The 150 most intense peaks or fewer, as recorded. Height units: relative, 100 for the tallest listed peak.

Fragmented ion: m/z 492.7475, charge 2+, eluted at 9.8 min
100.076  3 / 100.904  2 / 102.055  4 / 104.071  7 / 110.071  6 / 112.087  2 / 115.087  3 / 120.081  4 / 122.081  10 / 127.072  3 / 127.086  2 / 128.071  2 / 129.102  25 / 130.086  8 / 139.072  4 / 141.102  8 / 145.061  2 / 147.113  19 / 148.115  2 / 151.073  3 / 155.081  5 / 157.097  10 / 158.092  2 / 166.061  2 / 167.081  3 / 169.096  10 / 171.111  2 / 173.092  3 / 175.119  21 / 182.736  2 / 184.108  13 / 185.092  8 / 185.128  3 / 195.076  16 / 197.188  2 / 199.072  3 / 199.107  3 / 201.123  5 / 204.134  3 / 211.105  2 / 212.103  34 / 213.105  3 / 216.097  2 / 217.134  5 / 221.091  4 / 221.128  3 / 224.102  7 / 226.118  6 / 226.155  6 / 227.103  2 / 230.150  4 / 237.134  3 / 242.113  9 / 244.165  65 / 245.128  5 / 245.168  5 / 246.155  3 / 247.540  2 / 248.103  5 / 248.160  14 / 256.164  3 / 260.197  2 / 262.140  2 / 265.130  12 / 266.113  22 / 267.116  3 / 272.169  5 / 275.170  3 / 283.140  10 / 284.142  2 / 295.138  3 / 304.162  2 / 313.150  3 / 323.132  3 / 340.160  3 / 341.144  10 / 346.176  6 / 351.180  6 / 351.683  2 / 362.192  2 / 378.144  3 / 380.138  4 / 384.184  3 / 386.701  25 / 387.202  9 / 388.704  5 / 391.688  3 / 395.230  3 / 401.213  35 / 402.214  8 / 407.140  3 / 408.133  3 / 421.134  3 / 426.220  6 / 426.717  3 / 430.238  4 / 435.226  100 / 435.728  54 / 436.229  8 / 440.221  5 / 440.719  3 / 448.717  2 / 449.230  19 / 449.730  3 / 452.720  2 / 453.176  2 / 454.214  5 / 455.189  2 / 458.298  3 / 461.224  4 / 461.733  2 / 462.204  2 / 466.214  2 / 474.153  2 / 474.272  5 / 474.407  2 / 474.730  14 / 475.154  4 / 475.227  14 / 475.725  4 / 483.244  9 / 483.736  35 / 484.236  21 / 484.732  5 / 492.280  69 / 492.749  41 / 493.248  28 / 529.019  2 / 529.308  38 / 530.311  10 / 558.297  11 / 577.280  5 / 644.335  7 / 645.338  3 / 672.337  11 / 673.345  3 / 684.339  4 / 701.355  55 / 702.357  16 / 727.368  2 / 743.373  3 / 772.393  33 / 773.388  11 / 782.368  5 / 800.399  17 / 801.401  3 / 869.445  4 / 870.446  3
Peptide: SPGANGAGTPR
Chance of being right: 0.99
Not ruled out: n/a
Modified residues: none
Theoretical neutral mass: 983.4785 Da
Mass error: +2.0 ppm
Intensity explained: 15%
Bonds covered: 8 of 10
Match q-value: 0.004
Neutral mass: 983.480 Da
Assigned peaks: imm. R-NH3 = 112.09, a2+ = 157.10, y1-NH3+ = 158.09, b2-H2O+ = 167.08, y1+ = 175.12, b2+ = 185.09, b3-H2O+ = 224.10, b3+ = 242.11, y2+ = 272.17, b4-H2O+ = 295.14, b4+ = 313.15, y4+ = 430.24, y10-H2O++ = 440.22, y10-H2O++ iso1 = 440.72, y10++ = 449.23, y10++ iso1 = 449.73, prec-H2O++ = 483.74, prec-H2O++ iso1 = 484.24, y6+ = 558.30, y7+ = 672.34, y7+ iso1 = 673.35, y8+ = 743.37, y9+ = 800.40, y9+ iso1 = 801.40

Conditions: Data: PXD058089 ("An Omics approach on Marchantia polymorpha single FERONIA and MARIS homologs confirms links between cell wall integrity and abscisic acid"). Taxonomy: Marchantia polymorpha. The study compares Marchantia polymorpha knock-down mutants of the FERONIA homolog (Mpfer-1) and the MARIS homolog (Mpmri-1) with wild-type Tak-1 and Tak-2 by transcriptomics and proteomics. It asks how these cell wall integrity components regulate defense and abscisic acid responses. Digest: trypsin. Run on Q Exactive Plus, fragmented with HCD.